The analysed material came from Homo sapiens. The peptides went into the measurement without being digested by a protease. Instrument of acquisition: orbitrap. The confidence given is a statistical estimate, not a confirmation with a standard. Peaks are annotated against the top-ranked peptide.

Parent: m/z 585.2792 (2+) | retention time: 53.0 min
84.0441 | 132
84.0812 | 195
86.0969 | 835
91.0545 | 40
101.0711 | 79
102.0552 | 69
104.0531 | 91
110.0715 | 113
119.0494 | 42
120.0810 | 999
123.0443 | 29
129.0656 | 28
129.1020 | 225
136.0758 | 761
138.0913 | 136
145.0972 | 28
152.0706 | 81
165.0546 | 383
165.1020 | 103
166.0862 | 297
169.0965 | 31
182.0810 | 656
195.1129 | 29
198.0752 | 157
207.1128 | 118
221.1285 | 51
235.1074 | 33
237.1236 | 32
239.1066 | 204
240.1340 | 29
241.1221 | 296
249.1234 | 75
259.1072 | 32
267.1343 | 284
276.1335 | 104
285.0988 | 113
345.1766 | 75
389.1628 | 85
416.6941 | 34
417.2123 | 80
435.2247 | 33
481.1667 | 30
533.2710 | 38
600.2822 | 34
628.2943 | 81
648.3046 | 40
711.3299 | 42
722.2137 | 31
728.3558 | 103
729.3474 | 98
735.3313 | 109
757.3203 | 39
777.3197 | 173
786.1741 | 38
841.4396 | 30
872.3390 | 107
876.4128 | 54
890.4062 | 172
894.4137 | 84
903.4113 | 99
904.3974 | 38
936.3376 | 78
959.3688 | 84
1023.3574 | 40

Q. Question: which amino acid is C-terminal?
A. F = phenylalanine.

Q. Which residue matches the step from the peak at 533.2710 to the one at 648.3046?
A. Delta = 115.0336; match: aspartate (D) (residue mass 115.0269).

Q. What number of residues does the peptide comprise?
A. It contains 10 residues.

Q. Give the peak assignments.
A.
- 166.0862: y1
- 267.1343: y2
- 435.2247: y4
- 894.4137: y8
- 276.1335: b2
- 533.2710: b4
- 648.3046: b5
- 735.3313: b6
- 416.6941: b7++
- 903.4113: b8
- 249.1234: y2-H2O
- 417.2123: y4-H2O
- 876.4128: y8-H2O
- 259.1072: b2-NH3
- 84.0441: imm. E-H2O
- 84.0812: imm. K-NH3
- 101.0711: imm. Q
- 102.0552: imm. E
- 120.0810: imm. F

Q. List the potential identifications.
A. FQKEDSPATF
Confidence in the match: firm, 99%

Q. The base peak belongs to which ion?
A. The annotation at m/z 120.0810 is imm. F, which stands for the immonium ion of phenylalanine.

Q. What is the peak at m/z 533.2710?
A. At m/z 533.2710: b4, corresponding to the first 4 residues (FQKE), charge 1+.